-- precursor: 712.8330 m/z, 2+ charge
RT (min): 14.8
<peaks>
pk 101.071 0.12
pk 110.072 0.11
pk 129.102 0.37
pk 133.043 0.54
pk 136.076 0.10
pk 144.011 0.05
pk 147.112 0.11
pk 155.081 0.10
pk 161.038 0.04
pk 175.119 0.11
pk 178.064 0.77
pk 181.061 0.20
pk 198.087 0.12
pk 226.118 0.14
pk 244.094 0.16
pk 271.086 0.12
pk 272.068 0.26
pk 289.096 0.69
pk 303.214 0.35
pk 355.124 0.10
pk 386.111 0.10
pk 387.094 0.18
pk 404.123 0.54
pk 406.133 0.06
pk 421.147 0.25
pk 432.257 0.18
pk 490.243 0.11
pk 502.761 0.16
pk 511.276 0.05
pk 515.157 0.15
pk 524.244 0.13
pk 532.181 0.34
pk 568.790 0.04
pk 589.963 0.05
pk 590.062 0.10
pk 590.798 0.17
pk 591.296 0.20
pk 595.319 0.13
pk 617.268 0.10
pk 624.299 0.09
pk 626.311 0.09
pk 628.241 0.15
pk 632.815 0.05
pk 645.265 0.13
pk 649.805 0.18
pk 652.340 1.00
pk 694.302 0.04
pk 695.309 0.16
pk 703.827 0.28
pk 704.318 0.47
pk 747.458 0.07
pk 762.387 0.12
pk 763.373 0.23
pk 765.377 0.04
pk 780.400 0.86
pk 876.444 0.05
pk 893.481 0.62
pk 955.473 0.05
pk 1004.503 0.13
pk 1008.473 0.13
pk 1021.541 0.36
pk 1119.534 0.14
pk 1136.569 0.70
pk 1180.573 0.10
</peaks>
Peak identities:
147.11  y1
303.21  y2
432.26  y3
595.32  y4
652.34  y5
780.40  y6
893.48  y7
1021.54  y8
511.28  y8 2+
1136.57  y9
568.79  y9 2+
632.82  y10 2+
289.10  b2
404.12  b3
532.18  b4
645.27  b5
129.10  y1-H2O
762.39  y6-H2O
763.37  y6-NH3
502.76  y8-NH3 2+
1119.53  y9-NH3
624.30  y10-NH3 2+
271.09  b2-H2O
272.07  b2-NH3
386.11  b3-H2O
387.09  b3-NH3
515.16  b4-NH3
628.24  b5-NH3
133.04  a1
617.27  a5
703.83  precursor-H2O 2+
704.32  precursor-NH3 2+
244.09  QD internal
101.07  Imm-Q
136.08  Imm-Y
Possible peptides:
- C(+57.02)QDQLQGYERK [99%]
Molecular formula: C58H93N19O21S | Error: +0.0 ppm | Neutral mass: 1423.651 Da

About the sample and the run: The sample was taken from Homo sapiens. The sample: material: ejaculated spermatozoa. Tandem mass spectra were obtained by HCD.